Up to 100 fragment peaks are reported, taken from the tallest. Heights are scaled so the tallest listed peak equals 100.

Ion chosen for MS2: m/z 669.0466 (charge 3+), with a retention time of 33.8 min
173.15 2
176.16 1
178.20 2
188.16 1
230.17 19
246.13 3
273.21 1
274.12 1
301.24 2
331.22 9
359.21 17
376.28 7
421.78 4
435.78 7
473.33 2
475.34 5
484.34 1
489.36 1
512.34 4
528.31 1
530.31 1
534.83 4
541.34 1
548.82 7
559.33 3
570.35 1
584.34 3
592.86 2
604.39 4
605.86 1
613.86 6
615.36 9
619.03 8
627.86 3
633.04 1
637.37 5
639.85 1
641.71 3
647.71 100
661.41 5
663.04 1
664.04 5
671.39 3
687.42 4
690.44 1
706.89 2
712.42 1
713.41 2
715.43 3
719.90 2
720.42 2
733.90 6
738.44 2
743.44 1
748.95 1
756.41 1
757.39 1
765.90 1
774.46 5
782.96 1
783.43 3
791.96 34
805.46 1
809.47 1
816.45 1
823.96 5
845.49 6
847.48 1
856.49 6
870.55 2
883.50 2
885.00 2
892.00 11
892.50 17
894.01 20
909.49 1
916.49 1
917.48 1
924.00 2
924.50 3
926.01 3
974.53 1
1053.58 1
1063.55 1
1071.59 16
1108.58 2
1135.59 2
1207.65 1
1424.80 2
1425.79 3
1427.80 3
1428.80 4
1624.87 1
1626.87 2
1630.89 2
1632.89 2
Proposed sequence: [TMT6plex]-EPGK[TMT6plex]PEASM[Oxidation]EVK[TMT6plex], probability 99%
Mods: a TMT 6/10/11-plex tag on the N-terminus, a TMT 6/10/11-plex tag on K4, oxidation on M9 and a TMT 6/10/11-plex tag on K12 | Formula: C79[13C]12H152N17[15N]3O27S | Error: +0.5 ppm | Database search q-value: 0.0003 | Precursor neutral mass: 2004.118 Da
Peak assignments: parent-CH4SO+++ 647.71, y11-CH4SO++ 791.96, intact tag 230.17, b1 359.21, y8-CH4SO 1071.59, a1 331.22, y1 376.28, b6++ 548.82, b4++ 435.78, y6-CH4SO 845.49, y2 475.34, y11++ 823.96, y5-CH4SO 774.46, y4-CH4SO 687.42, y3 604.39, b8++ 627.86, b7++ 584.34, y8 1135.59, b4 870.55, y7-CH4SO 974.53, parent-H2O+++ 663.04, y6 909.49, b10++ 765.90

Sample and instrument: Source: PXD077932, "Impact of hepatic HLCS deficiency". This one is from Mus musculus. The sample: run type: fraction series; material: liver; genotype: Hlcs floxed; time: 24 h fasted; tmt mix: eGFP-injected control and iCre-injected Hlcs liver knockout; fraction: 15. Protein digestion was performed with trypsin. Tandem mass spectra were obtained on Orbitrap Fusion Lumos by means of HCD fragmentation.